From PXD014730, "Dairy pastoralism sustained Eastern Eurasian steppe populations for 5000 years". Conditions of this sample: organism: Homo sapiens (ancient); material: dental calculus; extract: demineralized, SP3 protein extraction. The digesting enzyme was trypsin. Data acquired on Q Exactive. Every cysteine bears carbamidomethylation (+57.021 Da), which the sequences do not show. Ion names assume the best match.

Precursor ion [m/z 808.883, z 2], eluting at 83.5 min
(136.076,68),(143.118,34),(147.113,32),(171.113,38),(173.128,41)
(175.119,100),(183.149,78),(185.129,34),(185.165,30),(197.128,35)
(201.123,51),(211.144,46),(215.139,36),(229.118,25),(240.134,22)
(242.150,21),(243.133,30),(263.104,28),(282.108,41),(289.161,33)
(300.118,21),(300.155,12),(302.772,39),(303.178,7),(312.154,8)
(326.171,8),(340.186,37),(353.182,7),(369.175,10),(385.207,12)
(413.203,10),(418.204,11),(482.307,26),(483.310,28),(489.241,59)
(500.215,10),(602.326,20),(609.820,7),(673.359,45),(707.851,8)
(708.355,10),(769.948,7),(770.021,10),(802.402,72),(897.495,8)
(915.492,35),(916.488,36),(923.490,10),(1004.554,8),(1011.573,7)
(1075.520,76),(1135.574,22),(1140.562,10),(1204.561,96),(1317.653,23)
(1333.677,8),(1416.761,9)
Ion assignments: y1 +R at 175.119; y2 +N at 289.161; y3 +E at 418.204; y4 +A at 489.241; y5 +I at 602.326; y6 +A at 673.359; y7 +Q[+0.9840] at 802.402; y8 +I at 915.492; y9 +C at 1075.520; y10 +Q[+0.9840] at 1204.561; y11 +I at 1317.653; y12(2+) +P at 707.851; b3 +DSP at 300.118; b4 +I at 413.203; b3-H2O at 282.108; a4 at 385.207; internal PIQ[+0.9840] at 340.186; internal PIQ[+0.9840]C at 500.215; y12(2+) isotope at 708.355; y8 isotope at 916.488
Call: DSPIQ[+0.9840]CIQ[+0.9840]AIAENR
Probability correct: 99%
Modifications: deamidation on Q5 and deamidation on Q8
Theoretical neutral mass: 1615.7512 Da
Matched intensity: 46%
Measured neutral mass: 1615.751 Da
Order not fixed by the main ion series: D1-S2